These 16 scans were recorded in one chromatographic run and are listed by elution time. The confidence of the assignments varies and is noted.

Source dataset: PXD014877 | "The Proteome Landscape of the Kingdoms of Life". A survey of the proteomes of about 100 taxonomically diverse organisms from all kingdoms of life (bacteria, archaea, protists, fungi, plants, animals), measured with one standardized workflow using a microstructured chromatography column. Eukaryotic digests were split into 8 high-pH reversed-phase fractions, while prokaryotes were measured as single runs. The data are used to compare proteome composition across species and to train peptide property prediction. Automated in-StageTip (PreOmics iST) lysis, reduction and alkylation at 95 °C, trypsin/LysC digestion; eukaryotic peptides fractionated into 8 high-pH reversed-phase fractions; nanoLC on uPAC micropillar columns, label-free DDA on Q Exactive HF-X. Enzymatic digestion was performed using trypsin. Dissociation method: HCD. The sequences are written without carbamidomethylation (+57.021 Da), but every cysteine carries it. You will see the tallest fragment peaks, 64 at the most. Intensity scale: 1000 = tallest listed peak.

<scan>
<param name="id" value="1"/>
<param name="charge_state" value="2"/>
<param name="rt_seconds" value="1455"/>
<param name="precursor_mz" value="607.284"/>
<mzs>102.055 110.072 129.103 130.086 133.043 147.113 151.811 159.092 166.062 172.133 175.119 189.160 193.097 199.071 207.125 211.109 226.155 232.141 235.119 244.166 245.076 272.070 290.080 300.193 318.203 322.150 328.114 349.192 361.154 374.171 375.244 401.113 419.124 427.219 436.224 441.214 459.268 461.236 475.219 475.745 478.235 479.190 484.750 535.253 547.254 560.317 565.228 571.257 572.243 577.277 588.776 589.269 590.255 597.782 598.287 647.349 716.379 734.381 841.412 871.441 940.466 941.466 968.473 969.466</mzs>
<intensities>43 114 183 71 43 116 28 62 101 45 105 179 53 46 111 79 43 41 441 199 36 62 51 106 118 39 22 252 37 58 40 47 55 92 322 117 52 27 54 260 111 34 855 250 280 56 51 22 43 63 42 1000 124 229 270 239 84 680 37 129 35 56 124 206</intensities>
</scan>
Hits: {"EDPHSSTGGGLR as its M+1 isotope": "confident, 99%"}
Explained intensity: 40% | Protein's organism: Gallus gallus | Neutral mass: 1212.553 Da (M+1 peak)
Assignments: 102.055 is a1 | 110.072 is imm H | 175.119 is y1 | 245.076 is b2 | 322.150 is internal PHS | 427.219 is y9-H2O^2 | 436.224 is y9^2 | 459.268 is y5 | 475.745 is y10-H2O^2 | 479.190 is b4 | 484.750 is y10^2 | 560.317 is y6 | 597.782 is p-H2O^2 | 598.287 is p-H2O^2 isotope | 647.349 is y7 | 734.381 is y8 | 871.441 is y9

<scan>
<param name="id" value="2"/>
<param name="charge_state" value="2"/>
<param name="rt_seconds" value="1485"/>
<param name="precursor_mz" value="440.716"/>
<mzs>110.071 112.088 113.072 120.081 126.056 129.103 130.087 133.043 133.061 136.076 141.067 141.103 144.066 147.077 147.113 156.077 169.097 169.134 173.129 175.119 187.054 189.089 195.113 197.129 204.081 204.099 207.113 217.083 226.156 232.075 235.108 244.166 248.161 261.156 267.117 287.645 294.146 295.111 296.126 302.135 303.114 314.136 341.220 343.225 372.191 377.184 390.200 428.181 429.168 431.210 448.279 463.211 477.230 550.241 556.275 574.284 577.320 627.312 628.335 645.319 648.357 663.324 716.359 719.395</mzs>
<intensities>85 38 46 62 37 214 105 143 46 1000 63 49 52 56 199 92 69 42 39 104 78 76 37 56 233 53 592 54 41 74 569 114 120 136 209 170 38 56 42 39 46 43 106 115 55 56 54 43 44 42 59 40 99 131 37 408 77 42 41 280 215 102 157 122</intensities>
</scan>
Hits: {"CAAETVTK as its M+1 isotope": "probable, 95%"}
Explained intensity: 21% | Neutral mass: 879.417 Da (M+1 peak)
Assignments: 129.103 is y1-H2O | 130.087 is y1-NH3 | 133.043 is a1 | 147.113 is y1 | 204.081 is a2 | 232.075 is b2 | 248.161 is y2 | 303.114 is b3 | 431.210 is p-H2O^2 | 448.279 is y4 | 577.320 is y5 | 648.357 is y6 | 719.395 is y7
Probably co-isolated: YAAPSENK (2+, m/z 440.21): 235.108 is b2 | 261.156 is y2 | 390.200 is y3 | 477.230 is y4 | 574.284 is y5 | 645.319 is y6 | 716.359 is y7

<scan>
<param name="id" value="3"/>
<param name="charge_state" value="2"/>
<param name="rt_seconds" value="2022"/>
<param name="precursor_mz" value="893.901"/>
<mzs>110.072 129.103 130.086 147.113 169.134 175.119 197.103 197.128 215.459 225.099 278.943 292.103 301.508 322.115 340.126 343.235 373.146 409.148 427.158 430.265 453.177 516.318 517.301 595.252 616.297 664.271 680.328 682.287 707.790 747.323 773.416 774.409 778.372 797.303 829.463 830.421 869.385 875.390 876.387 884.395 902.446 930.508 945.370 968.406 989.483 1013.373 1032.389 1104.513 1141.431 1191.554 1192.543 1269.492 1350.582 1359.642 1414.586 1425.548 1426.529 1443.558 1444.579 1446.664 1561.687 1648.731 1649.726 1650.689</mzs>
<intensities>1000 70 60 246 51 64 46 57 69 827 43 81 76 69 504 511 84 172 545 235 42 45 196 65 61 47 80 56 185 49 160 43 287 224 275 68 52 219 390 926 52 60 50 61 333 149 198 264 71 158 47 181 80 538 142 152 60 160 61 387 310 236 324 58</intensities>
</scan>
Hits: {"HSDSPASDSEGAQSSPVK as its M+1 isotope": "confident, 99%"}
Explained intensity: 77% | Protein's organism: Gallus gallus | Neutral mass: 1785.787 Da (M+1 peak)
Assignments: 110.072 is imm H | 129.103 is y1-H2O | 130.086 is y1-NH3 | 147.113 is y1 | 169.134 is internal PV-CO | 197.103 is a2 | 197.128 is internal PV | 225.099 is b2 | 322.115 is b3-H2O | 340.126 is b3 | 343.235 is y3 | 409.148 is b4-H2O | 427.158 is b4 | 430.265 is y4 | 517.301 is y5 | 595.252 is b6 | 664.271 is b7-H2O | 680.328 is y14^2 | 682.287 is b7 | 773.416 is y8 | 797.303 is b8 | 884.395 is p-H2O^2 | 902.446 is y9 | 989.483 is y10 | 1013.373 is b10 | 1104.513 is y11 | 1141.431 is b12 | 1191.554 is y12 | 1269.492 is b13 | 1359.642 is y14 | 1425.548 is b15-H2O | 1426.529 is b15-NH3 | 1443.558 is b15 | 1446.664 is y15 | 1561.687 is y16 | 1648.731 is y17 | 1649.726 is y17 isotope

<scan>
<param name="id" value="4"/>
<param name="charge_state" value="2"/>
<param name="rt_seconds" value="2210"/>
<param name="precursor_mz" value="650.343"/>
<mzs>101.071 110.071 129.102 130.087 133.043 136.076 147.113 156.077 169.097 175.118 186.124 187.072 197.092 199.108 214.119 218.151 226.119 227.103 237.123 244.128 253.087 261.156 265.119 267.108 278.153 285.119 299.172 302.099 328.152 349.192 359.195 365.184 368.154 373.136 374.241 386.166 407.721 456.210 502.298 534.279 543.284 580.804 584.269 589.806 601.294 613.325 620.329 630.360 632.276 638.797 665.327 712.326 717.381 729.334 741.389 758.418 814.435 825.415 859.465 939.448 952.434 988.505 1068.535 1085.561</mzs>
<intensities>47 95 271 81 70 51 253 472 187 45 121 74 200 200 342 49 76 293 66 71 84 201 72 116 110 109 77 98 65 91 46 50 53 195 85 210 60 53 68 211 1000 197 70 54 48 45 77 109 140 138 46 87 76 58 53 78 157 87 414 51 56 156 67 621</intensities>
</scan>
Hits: {"VNPETQQQLNK as its M+1 isotope": "confident, 99%"}
Explained intensity: 58% | Protein's organism: Gallus gallus | Neutral mass: 1298.671 Da (M+1 peak)
Assignments: 101.071 is imm Q | 129.102 is y1-H2O | 130.087 is y1-NH3 | 147.113 is y1 | 186.124 is a2 | 197.092 is b2-NH3 | 199.108 is internal PE-CO | 214.119 is b2 | 227.103 is internal PE | 244.128 is y2-NH3 | 261.156 is y2 | 328.152 is internal PET | 374.241 is y3 | 456.210 is internal PETQ | 502.298 is y4 | 534.279 is y9-H2O^2 | 543.284 is y9^2 | 584.269 is internal PETQQ | 630.360 is y5 | 712.326 is internal PETQQQ | 741.389 is y6-NH3 | 758.418 is y6 | 859.465 is y7 | 988.505 is y8 | 1068.535 is y9-NH3 | 1085.561 is y9

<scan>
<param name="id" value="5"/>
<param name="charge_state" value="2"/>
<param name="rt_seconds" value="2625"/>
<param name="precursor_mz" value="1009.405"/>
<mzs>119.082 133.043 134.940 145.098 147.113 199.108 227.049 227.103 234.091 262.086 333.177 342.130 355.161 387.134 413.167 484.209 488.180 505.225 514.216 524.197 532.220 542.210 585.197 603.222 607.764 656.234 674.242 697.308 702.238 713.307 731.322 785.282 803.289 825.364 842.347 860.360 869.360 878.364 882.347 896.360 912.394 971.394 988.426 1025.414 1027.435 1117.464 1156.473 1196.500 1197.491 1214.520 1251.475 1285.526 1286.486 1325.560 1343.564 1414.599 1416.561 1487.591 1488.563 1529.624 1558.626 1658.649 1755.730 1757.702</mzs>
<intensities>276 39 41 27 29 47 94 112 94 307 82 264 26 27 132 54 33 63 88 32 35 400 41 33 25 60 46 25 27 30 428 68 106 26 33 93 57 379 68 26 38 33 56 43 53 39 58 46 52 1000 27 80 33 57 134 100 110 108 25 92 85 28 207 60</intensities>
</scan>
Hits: {"TCPEDAEPEQEPEGDGEK as its M+1 isotope": "confident, 99%"}
Explained intensity: 76% | Protein's organism: Gallus gallus | Neutral mass: 2016.795 Da (M+1 peak)
Assignments: 133.043 is imm C(cam) | 147.113 is y1 | 199.108 is internal PE-CO | 227.103 is internal PE | 234.091 is a2 | 262.086 is b2 | 333.177 is y3 | 342.130 is internal PED | 355.161 is internal PEQ | 387.134 is internal CPE | 413.167 is internal PEDA | 488.180 is b4 | 505.225 is y5 | 542.210 is internal PEDAE | 585.197 is b5-H2O | 607.764 is y11^2 | 656.234 is b6-H2O | 674.242 is b6 | 713.307 is y7-H2O | 731.322 is y7 | 785.282 is b7-H2O | 803.289 is b7 | 842.347 is y8-H2O | 860.360 is y8 | 869.360 is y16-H2O^2 | 878.364 is y16^2 | 971.394 is y9-NH3 | 988.426 is y9 | 1117.464 is y10 | 1196.500 is y11-H2O | 1197.491 is y11-NH3 | 1214.520 is y11 | 1286.486 is b11 | 1325.560 is y12-H2O | 1343.564 is y12 | 1414.599 is y13 | 1529.624 is y14 | 1755.730 is y16

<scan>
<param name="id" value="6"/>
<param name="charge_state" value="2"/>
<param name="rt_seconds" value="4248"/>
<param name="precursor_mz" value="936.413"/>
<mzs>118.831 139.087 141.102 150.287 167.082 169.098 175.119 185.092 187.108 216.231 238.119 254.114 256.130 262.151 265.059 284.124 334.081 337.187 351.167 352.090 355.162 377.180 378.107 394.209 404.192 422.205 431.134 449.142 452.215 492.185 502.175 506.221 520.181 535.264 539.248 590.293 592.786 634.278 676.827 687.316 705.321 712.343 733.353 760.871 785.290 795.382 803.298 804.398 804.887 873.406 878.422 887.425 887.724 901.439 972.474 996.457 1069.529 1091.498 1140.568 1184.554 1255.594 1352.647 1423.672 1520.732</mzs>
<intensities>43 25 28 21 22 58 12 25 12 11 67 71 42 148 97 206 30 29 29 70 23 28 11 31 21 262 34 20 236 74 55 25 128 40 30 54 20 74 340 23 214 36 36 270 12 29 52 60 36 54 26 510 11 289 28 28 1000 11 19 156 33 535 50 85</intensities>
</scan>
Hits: {"SPS(ph)PAPADPAPAVQEDSR": "possible, 60%", "S(ph)PSPAPADPAPAVQEDSR": "unlikely, 35%"}
Neutral mass: 1870.811 Da
Assignments for the first candidate: 141.102 is internal PA-CO | 167.082 is b2-H2O | 169.098 is internal PA | 175.119 is y1 | 185.092 is b2 | 254.114 is b3-H3PO4 | 262.151 is y2 | 265.059 is internal PS(ph) | 284.124 is internal PAD | 334.081 is b3-H2O | 337.187 is internal PAPA | 351.167 is b4-H3PO4 | 352.090 is b3 | 355.162 is internal APAD | 377.180 is y3 | 422.205 is b5-H3PO4 | 431.134 is b4-H2O | 449.142 is b4 | 452.215 is internal PAPAD | 492.185 is a5 | 502.175 is b5-H2O | 506.221 is y4 | 520.181 is b5 | 535.264 is y10^2 | 590.293 is b7-H3PO4 | 592.786 is y11^2 | 634.278 is y5 | 676.827 is y13^2 | 705.321 is b8-H3PO4 | 712.343 is y14^2 | 733.353 is y6 | 760.871 is y15^2 | 785.290 is b8-H2O | 795.382 is y16-H3PO4^2 | 803.298 is b8 | 873.406 is b10-H3PO4 | 887.425 is p-H3PO4^2 | 901.439 is y8 | 972.474 is y9 | 1069.529 is y10 | 1140.568 is b13-H3PO4 | 1184.554 is y11 | 1255.594 is y12 | 1352.647 is y13 | 1423.672 is y14 | 1520.732 is y15

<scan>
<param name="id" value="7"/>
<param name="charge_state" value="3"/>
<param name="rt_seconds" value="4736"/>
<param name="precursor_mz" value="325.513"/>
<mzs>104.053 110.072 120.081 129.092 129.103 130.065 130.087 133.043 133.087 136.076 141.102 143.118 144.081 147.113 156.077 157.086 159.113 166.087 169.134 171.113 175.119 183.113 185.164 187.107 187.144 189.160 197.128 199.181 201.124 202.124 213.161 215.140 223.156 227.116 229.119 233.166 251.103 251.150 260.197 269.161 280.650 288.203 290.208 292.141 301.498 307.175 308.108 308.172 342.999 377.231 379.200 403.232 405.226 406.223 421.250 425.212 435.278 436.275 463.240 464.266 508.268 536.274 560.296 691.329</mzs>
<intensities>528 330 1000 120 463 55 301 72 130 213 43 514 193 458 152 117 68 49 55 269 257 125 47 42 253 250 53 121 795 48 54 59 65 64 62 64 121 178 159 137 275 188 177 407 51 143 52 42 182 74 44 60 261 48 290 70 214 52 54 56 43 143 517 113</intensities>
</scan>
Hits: {"IGIMPGHIH": "confident, 99%"}
Explained intensity: 33% | Neutral mass: 973.517 Da
Assignments: 104.053 is imm M | 110.072 is imm H | 143.118 is a2 | 156.077 is y1 | 171.113 is b2 | 251.150 is y2-H2O | 269.161 is y2 | 280.650 is y5^2 | 292.141 is internal PGH | 308.172 is internal GHI | 405.226 is internal PGHI | 406.223 is y3 | 463.240 is y4 | 560.296 is y5 | 691.329 is y6

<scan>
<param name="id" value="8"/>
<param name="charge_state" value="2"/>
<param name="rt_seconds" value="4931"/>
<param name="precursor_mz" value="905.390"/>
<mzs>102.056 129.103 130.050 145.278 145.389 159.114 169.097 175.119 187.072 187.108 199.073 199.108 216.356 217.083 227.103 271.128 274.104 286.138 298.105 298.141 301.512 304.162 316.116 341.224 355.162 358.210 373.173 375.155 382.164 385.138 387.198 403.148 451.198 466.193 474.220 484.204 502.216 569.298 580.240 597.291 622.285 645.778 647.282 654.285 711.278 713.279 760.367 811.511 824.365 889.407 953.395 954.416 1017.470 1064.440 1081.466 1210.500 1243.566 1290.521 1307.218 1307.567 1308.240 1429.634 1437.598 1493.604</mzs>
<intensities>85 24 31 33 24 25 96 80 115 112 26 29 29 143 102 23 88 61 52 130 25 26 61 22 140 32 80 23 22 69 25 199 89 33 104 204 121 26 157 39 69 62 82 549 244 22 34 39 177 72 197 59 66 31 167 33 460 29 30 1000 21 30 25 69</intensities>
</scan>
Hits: {"VSEGEPEQEIMEM(ox)ER as its M+1 isotope": "confident, 99%"}
Explained intensity: 84% | Protein's organism: Gallus gallus | Neutral mass: 1808.765 Da (M+1 peak)
Assignments: 102.056 is imm E | 159.114 is a2 | 169.097 is b2-H2O | 175.119 is y1 | 187.072 is internal EG | 187.108 is b2 | 199.073 is internal SE-H2O | 199.108 is internal EP-CO | 217.083 is internal SE | 227.103 is internal EP | 274.104 is internal SEG | 298.105 is internal EGE-H2O | 298.141 is b3-H2O | 304.162 is y2 | 316.116 is internal EGE | 355.162 is b4-H2O | 373.173 is b4 | 387.198 is y3-CH4SO | 403.148 is internal SEGE | 451.198 is y3 | 474.220 is a5 | 484.204 is b5-H2O | 502.216 is b5 | 580.240 is y4 | 597.291 is internal PEQEI | 622.285 is y10-CH4SO^2 | 647.282 is y5-CH4SO | 654.285 is y10^2 | 711.278 is y5 | 760.367 is y6-CH4SO | 824.365 is y6 | 889.407 is y7-CH4SO | 1017.470 is y8-CH4SO | 1064.440 is y8-NH3 | 1081.466 is y8 | 1210.500 is y9 | 1243.566 is y10-CH4SO | 1307.567 is y10 | 1429.634 is y12-CH4SO

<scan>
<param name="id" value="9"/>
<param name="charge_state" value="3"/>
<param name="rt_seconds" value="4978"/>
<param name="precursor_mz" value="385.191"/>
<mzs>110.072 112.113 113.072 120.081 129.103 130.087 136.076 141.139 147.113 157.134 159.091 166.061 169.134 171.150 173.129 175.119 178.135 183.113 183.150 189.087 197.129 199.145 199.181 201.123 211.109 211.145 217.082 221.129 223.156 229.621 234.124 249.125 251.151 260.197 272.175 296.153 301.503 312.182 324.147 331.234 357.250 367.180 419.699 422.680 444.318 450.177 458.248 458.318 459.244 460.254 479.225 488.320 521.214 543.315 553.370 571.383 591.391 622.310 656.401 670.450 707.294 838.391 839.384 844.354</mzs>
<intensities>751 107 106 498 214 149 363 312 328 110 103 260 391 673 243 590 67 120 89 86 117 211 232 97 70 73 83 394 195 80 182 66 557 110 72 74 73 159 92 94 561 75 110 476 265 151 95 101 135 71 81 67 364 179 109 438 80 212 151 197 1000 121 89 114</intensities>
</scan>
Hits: {"NSLSEYFHR as its M+1 isotope": "possible, 45%", "VTDMFDNAIK": "unlikely, 10%"}
Neutral mass: 1152.551 Da (M+1 peak)
Assignments for the first candidate: 110.072 is imm H | 120.081 is imm F | 136.076 is imm Y | 175.119 is y1 | 312.182 is y2 | 367.180 is y5-H2O^2 | 419.699 is y6^2 | 459.244 is y3 | 622.310 is y4 | 838.391 is y6

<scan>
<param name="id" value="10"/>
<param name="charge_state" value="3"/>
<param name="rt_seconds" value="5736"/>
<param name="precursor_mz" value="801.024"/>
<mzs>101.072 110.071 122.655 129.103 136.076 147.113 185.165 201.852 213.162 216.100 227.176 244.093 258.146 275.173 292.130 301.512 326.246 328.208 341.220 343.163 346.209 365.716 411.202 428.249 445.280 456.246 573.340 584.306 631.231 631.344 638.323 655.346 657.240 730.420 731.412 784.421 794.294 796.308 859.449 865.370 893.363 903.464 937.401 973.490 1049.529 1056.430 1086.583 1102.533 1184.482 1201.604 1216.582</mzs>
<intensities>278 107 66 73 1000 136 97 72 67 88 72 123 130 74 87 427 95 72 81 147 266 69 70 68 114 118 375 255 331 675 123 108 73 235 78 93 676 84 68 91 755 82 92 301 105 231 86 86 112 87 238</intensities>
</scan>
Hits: {"HFDCAYVYQNENEVGEGIQK as its M+1 isotope": "confident, 99%"}
Explained intensity: 67% | Protein's organism: Gallus gallus | Neutral mass: 2400.050 Da (M+1 peak)
Assignments: 101.072 is imm Q | 110.071 is imm H | 129.103 is y1-H2O | 136.076 is imm Y | 147.113 is y1 | 216.100 is internal NE-CO | 244.093 is internal NE | 258.146 is y2-NH3 | 275.173 is y2 | 292.130 is internal YQ | 343.163 is internal NEV | 365.716 is y7^2 | 428.249 is y4-NH3 | 445.280 is y4 | 631.231 is b5 | 631.344 is y6 | 730.420 is y7 | 794.294 is b6 | 859.449 is y8 | 865.370 is a7 | 893.363 is b7 | 973.490 is y9 | 1056.430 is b8 | 1102.533 is y10 | 1184.482 is b9 | 1216.582 is y11

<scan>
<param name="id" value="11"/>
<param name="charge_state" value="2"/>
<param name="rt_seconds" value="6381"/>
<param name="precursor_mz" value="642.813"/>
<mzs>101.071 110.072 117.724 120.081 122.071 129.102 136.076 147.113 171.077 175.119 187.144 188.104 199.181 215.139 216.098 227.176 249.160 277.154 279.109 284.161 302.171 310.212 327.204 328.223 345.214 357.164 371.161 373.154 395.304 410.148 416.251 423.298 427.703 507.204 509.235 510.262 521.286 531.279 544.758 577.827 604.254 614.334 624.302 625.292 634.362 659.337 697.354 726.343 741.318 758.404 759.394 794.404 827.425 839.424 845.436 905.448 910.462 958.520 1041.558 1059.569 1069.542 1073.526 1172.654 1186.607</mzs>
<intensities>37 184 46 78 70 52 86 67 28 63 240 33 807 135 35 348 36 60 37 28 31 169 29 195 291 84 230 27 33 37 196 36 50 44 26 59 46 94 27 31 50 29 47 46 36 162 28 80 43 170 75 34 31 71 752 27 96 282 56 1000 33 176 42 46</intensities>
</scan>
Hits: unassigned
Neutral mass: 1283.611 Da

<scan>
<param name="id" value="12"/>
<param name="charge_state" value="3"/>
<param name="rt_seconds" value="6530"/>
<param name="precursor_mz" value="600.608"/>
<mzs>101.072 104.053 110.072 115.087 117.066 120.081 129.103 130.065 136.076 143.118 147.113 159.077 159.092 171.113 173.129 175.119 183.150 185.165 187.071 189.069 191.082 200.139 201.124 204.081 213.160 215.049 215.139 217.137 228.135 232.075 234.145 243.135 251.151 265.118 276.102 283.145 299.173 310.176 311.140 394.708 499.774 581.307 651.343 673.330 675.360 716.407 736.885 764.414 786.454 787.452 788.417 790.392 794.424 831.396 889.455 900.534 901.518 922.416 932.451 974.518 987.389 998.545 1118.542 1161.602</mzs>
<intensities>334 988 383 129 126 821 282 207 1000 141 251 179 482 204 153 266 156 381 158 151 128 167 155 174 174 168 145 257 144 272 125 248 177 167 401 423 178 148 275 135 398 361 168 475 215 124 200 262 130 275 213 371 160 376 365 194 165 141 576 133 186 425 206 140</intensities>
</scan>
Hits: {"SGMIEYWTGTPHEYK as its M+1 isotope": "confident, 99%"}
Explained intensity: 33% | Protein's organism: Gallus gallus | Neutral mass: 1798.802 Da (M+1 peak)
Assignments: 104.053 is imm M | 110.072 is imm H | 117.066 is a2 | 129.103 is y1-H2O | 136.076 is imm Y | 147.113 is y1 | 159.092 is imm W | 276.102 is b3 | 310.176 is y2 | 673.330 is y5 | 831.396 is y7 | 932.451 is y8 | 1118.542 is y9

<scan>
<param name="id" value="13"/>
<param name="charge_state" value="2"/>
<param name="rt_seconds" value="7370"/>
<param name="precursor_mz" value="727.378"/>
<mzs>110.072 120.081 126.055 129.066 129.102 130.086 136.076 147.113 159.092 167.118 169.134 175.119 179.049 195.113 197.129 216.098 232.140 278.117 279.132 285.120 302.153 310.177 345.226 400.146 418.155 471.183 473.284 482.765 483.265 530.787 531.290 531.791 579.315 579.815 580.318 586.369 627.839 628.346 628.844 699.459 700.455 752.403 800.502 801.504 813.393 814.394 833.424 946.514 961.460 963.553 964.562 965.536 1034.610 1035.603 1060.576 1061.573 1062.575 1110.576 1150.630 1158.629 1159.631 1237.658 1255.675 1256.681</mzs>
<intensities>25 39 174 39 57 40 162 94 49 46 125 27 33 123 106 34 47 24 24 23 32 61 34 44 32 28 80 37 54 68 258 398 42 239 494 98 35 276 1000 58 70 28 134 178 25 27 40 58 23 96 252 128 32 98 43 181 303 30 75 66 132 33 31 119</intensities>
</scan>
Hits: {"AGSSDAYTIIQLGR as its M+2 isotope": "probable, 90%"}
Explained intensity: 21% | Protein's organism: Gallus gallus | Neutral mass: 1452.741 Da (M+2 peak)
Assignments: 129.066 is b2 | 136.076 is imm Y | 175.119 is y1 | 216.098 is b3 | 232.140 is y2 | 285.120 is b4-H2O | 345.226 is y3 | 400.146 is b5-H2O | 418.155 is b5 | 471.183 is b6-H2O | 473.284 is y4 | 586.369 is y5 | 699.459 is y6 | 800.502 is y7 | 801.504 is y7 isotope | 961.460 is b10-H2O | 963.553 is y8 | 964.562 is y8 isotope | 1034.610 is y9

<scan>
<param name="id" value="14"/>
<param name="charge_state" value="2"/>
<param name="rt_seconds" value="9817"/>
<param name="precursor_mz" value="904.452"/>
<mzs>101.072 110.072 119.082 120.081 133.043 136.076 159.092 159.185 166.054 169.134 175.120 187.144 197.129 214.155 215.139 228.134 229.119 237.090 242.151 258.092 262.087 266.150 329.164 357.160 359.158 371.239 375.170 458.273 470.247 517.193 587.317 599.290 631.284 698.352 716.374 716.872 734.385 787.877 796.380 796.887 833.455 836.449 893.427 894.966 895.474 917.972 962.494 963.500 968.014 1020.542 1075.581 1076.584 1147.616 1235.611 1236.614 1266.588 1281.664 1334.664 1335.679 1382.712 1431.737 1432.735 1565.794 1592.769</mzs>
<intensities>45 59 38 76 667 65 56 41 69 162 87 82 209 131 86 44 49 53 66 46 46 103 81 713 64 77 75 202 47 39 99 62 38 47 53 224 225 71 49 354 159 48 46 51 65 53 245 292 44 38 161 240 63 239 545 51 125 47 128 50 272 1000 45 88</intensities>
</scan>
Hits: {"LTCPVCLEVFESPVR as its M+2 isotope": "confident, 99%"}
Explained intensity: 76% | Neutral mass: 1806.889 Da (M+2 peak)
Assignments: 120.081 is imm F | 133.043 is imm C(cam) | 175.120 is y1 | 187.144 is a2 | 197.129 is b2-H2O | 215.139 is b2 | 357.160 is b3-H2O | 371.239 is y3 | 375.170 is b3 | 458.273 is y4 | 470.247 is internal PVCL | 517.193 is internal CPVC | 587.317 is y5 | 599.290 is internal PVCLE | 698.352 is internal PVCLEV | 716.374 is y12^2 | 716.872 is y12^2 isotope | 734.385 is y6 | 787.877 is y13-NH3^2 | 796.380 is y13^2 | 796.887 is y13^2 isotope | 833.455 is y7 | 962.494 is y8 | 963.500 is y8 isotope | 1075.581 is y9 | 1076.584 is y9 isotope | 1235.611 is y10 | 1236.614 is y10 isotope | 1334.664 is y11 | 1431.737 is y12 | 1432.735 is y12 isotope

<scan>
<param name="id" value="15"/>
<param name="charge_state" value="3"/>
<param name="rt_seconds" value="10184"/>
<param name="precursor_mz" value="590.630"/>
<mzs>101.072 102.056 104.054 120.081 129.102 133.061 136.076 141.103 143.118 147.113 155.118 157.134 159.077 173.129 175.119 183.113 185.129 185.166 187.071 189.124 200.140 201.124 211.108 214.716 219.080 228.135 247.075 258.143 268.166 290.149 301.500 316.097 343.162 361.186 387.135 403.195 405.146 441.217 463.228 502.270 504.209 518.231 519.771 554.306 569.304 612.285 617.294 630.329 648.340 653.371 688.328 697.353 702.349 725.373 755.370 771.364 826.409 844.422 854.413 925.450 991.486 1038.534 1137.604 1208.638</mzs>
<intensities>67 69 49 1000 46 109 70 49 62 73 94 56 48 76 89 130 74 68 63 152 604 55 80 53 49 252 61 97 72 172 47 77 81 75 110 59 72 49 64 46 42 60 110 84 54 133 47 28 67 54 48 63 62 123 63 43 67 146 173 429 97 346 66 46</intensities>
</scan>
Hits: {"NLDMSAVLAEINHADR as its M+1 isotope": "confident, 99%"}
Explained intensity: 54% | Neutral mass: 1768.868 Da (M+1 peak)
Assignments: 102.056 is imm E | 104.054 is imm M | 157.134 is internal LA-CO | 159.077 is internal SA | 175.119 is y1 | 185.129 is internal LA | 187.071 is internal AD | 200.140 is a2 | 211.108 is b2-NH3 | 219.080 is internal MS | 228.135 is b2 | 247.075 is internal DM | 258.143 is internal SAV | 290.149 is y2 | 343.162 is b3 | 361.186 is y3 | 405.146 is internal DMSA | 463.228 is y8^2 | 519.771 is y9^2 | 569.304 is y10^2 | 612.285 is y5 | 648.340 is y12^2 | 725.373 is y6 | 826.409 is b8-H2O | 844.422 is b8 | 854.413 is y7 | 925.450 is y8 | 1038.534 is y9 | 1137.604 is y10 | 1208.638 is y11

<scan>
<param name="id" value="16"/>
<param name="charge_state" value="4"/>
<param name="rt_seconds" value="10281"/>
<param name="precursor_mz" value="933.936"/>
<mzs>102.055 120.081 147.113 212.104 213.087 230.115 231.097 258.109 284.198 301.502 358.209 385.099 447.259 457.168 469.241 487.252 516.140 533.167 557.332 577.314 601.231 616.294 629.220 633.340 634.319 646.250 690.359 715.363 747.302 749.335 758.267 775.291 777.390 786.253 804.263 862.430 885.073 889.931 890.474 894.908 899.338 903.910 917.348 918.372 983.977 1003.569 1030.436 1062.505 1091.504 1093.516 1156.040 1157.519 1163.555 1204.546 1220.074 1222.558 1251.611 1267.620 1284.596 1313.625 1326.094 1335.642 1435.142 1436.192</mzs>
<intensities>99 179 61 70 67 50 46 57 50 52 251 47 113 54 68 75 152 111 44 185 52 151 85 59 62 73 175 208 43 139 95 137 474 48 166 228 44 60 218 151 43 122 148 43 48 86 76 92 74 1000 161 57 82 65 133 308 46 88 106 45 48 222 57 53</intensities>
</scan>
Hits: {"N(deam)GSFWRPPPLNPYLHGMSEEQETEAFVEEPNK as its M+2 isotope": "probable, 90%"}
Explained intensity: 31% | Protein's organism: Gallus gallus | Neutral mass: 3731.715 Da (M+2 peak)
Assignments: 102.055 is imm E | 120.081 is imm F | 147.113 is y1 | 358.209 is y3 | 469.241 is y4-H2O | 487.252 is y4 | 616.294 is y5 | 634.319 is b11^2 | 715.363 is y6 | 749.335 is b6 | 862.430 is y7 | 1062.505 is y9 | 1091.504 is b19^2 | 1156.040 is b20^2 | 1157.519 is b30^3 | 1163.555 is y10 | 1220.074 is b21^2 | 1267.620 is b11 | 1284.596 is b22^2 | 1326.094 is b23-H2O^2 | 1435.142 is b25^2